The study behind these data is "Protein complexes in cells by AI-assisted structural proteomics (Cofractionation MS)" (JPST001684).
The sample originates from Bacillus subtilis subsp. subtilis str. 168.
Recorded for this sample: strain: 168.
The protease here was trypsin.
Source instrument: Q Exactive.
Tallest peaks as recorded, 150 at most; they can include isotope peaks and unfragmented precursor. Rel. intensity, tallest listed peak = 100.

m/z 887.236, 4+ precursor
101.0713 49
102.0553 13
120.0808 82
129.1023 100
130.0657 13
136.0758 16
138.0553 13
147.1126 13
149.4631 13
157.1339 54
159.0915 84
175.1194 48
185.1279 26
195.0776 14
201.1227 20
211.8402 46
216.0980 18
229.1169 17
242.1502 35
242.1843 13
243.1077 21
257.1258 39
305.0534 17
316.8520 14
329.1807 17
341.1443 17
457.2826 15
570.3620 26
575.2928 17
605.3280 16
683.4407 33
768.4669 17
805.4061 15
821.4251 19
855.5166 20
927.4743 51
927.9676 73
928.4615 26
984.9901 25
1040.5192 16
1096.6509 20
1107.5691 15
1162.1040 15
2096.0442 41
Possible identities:
1. LKSQLLTAIQQLIQNPDQPVSTINLVDDRER 0.90
Monoisotopic mass: 3544.9213 Da
Intensity explained: 39%
Bonds covered: 11 of 30
Protein: Surfactin synthase subunit 3 (srfAC, Q08787)
Position in protein: 417-447
Order taken from the database: L1-K2, S3-Q4, T7-A8, I9-Q10, Q11-I13, Q14-N15, P16-D17, Q18-D27, D28-E30
Ions assigned: 927.97 is y16++ iso1 | 927.47 is y16++ | 101.07 is imm Q | 175.12 is y1 | 2096.04 is y18 | 683.44 is b6 | 570.36 is b5 | 928.46 is y16++ iso2 | 1096.65 is b10 | 855.52 is b8 | 821.43 is y14++ | 341.14 is PDQ internal | 575.29 is y4 | 329.18 is SQL internal | 457.28 is b4 | 242.18 is b2 | 102.06 is imm E